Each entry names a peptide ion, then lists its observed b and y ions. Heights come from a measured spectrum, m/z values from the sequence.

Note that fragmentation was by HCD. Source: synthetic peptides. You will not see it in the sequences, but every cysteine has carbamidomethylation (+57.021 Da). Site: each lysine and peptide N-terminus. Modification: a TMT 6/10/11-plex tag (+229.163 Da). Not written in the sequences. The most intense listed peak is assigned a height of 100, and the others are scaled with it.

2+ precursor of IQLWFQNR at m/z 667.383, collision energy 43
175.119: 56 <y1>
289.162: 10 <y2>
343.254: 59 <b1>
417.220: 11 <y3>
471.313: 100 <b2>
564.289: 17 <y4>
584.397: 93 <b3>
750.368: 21 <y5>
770.476: 46 <b4>
863.452: 14 <y6>
917.545: 11 <b5>
991.511: 24 <y7>
1045.603: 2 <b6>

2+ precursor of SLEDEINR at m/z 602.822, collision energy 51
175.119: 80 <y1>
289.162: 13 <y2>
317.202: 52 <b1>
402.246: 15 <y3>
430.286: 32 <b2>
531.289: 22 <y4>
559.329: 33 <b3>
646.315: 7 <y5>
674.356: 100 <b4>
803.398: 11 <b5>
888.442: 2 <y7>

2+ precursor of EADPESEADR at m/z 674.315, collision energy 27
175.119: 22 <y1>
359.213: 5 <b1>
361.183: 8 <y3>
430.250: 2 <b2>
545.277: 100 <b3>
577.258: 8 <y5>
771.372: 9 <b5>
803.353: 95 <y7>
858.404: 2 <b6>
918.380: 2 <y8>
987.447: 9 <b7>
989.417: 5 <y9>
1058.484: 2 <b8>
1173.511: 20 <b9>

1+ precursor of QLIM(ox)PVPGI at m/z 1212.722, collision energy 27
286.176: 8 <y3>
358.229: 9 <b1>
471.313: 15 <b2>
482.297: 4 <y5>
584.397: 41 <b3>
629.333: 6 <y6>
731.432: 62 <b4>
828.485: 5 <b5>
927.553: 100 <b6>
1081.628: 5 <b8>

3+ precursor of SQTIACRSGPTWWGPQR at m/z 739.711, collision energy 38
175.119: 100 <y1>
303.178: 3 <y2>
317.202: 30 <b1>
400.230: 21 <y3>
445.261: 26 <b2>
457.252: 70 <y4>
514.259: 5 <y8++>
523.784: 40 <b7++>
542.770: 3 <y9++>
546.308: 70 <b3>
567.300: 8 <b8++>
595.811: 16 <b9++>
643.331: 49 <y5>
644.337: 19 <b10++>
659.393: 54 <b4>
664.336: 9 <y11++>
694.861: 38 <b11++>
730.430: 48 <b5>
744.352: 9 <y12++>
787.901: 52 <b12++>
829.410: 28 <y6>
836.412: 11 <y14++>
880.941: 25 <b13++>
886.936: 15 <y15++>
890.460: 14 <b6>
909.451: 35 <b14++>
930.458: 12 <y7>
950.965: 14 <y16++>
1022.007: 24 <b16++>
1027.511: 24 <y8>
1084.532: 26 <y9>
1171.564: 30 <y10>

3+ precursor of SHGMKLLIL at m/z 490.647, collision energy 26
132.102: 5 <y1>
227.634: 2 <b2++>
245.186: 18 <y2>
256.145: 5 <b3++>
321.665: 5 <b4++>
454.261: 7 <b2>
500.294: 23 <b5++>
511.283: 2 <b3>
556.836: 41 <b6++>
613.378: 100 <b7++>
669.920: 18 <b8++>

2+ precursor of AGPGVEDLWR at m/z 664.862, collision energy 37
175.119: 55 <y1>
301.207: 31 <b1>
358.229: 23 <b2>
361.198: 9 <y2>
455.282: 2 <b3>
474.282: 83 <y3>
486.251: 1 <y8++>
512.303: 16 <b4>
589.309: 15 <y4>
611.371: 21 <b5>
718.352: 4 <y5>
740.414: 14 <b6>
817.420: 2 <y6>
855.441: 100 <b7>
874.442: 5 <y7>
968.525: 28 <b8>
971.495: 16 <y8>
1028.516: 29 <y9>
1154.604: 11 <b9>

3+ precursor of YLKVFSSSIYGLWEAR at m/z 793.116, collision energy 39
175.119: 69 <y1>
246.156: 100 <y2>
375.199: 8 <y3>
393.234: 40 <b1>
432.291: 57 <b3++>
481.826: 50 <b4++>
506.318: 25 <b2>
555.360: 42 <b5++>
561.278: 13 <y4>
598.876: 26 <b6++>
642.392: 29 <b7++>
674.362: 6 <y5>
685.908: 77 <b8++>
731.383: 26 <y6>
742.450: 37 <b9++>
823.982: 22 <b10++>
852.492: 68 <b11++>
863.576: 6 <b3>
894.447: 31 <y7>
909.034: 19 <b12++>
936.514: 8 <y14++>
993.057: 12 <y15++>
1007.531: 11 <y8>
1066.595: 8 <b14++>
1094.563: 10 <y9>
1102.114: 5 <b15++>
1181.595: 14 <y10>
1268.627: 18 <y11>
1415.695: 14 <y12>
1514.764: 7 <y13>

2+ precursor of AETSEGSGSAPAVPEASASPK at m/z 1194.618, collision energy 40
301.207: 16 <b1>
376.276: 20 <y1>
430.250: 24 <b2>
473.328: 100 <y2>
531.298: 16 <b3>
560.361: 27 <y3>
618.330: 14 <b4>
631.398: 12 <y4>
718.430: 12 <y5>
747.372: 23 <b5>
789.467: 12 <y6>
804.394: 14 <b6>
891.426: 15 <b7>
918.509: 2 <y7>
948.447: 16 <b8>
1015.562: 49 <y8>
1035.479: 42 <b9>
1106.516: 41 <b10>
1114.631: 4 <y9>
1203.569: 7 <b11>
1274.606: 29 <b12>
1282.720: 11 <y11>
1373.675: 16 <b13>

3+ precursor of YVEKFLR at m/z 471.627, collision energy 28
175.119: 73 <y1>
393.234: 7 <b1>
396.768: 27 <y4++>
489.805: 60 <b4++>
510.824: 13 <y6++>
563.339: 87 <b5++>
619.881: 100 <b6++>
621.345: 13 <b3>